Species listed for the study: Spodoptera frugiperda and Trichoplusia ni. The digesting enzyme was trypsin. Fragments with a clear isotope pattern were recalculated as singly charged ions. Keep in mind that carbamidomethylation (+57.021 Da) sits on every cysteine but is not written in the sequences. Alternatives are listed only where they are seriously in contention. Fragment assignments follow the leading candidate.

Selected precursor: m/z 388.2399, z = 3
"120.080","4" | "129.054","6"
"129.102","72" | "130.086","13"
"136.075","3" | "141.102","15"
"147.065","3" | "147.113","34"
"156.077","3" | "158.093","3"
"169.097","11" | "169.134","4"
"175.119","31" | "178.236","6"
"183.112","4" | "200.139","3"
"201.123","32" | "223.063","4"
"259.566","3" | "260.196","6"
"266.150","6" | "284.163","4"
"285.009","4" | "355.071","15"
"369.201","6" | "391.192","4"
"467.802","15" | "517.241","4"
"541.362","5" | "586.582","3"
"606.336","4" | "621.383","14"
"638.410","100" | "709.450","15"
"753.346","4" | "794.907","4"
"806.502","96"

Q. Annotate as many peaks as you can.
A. 175.119: y1, 541.362: y4, 638.410: y5, 709.450: y6, 806.502: y7, 467.802: y8 2+, 158.093: y1-NH3, 621.383: y5-NH3, 201.123: a2, 141.102: int(PA-CO), 169.097: int(PA), 266.150: int(PAP)

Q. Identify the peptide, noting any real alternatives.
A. DLKPAPPLRR (prob. 99%)

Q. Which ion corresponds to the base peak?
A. The peak at m/z 638.410 is the ion y5, which here means the last 5 residues (PPLRR), charge 1+.

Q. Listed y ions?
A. y1, y4, y5, y6, y7 and y8.